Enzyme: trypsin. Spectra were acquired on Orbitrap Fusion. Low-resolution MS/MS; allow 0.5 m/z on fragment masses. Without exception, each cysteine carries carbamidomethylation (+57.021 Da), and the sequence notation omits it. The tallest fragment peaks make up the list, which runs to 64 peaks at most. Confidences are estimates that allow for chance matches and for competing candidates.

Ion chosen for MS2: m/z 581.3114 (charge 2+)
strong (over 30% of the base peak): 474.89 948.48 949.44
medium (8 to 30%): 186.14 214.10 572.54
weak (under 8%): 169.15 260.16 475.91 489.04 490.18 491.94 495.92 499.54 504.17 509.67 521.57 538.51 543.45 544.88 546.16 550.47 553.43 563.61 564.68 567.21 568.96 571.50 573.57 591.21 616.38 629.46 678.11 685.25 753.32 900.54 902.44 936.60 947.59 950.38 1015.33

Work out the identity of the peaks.
* 186.14 = a2
* 214.10 = b2
* 474.89 = y8^2
* 543.45 = a5
* 571.50 = b5
* 572.54 = precursor-18^2
* 591.21 = y5
* 902.44 = b8
* 948.48 = y8
* 949.44 = y8+i

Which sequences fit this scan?
NVPFLTDDLK
Estimated confidence: 99%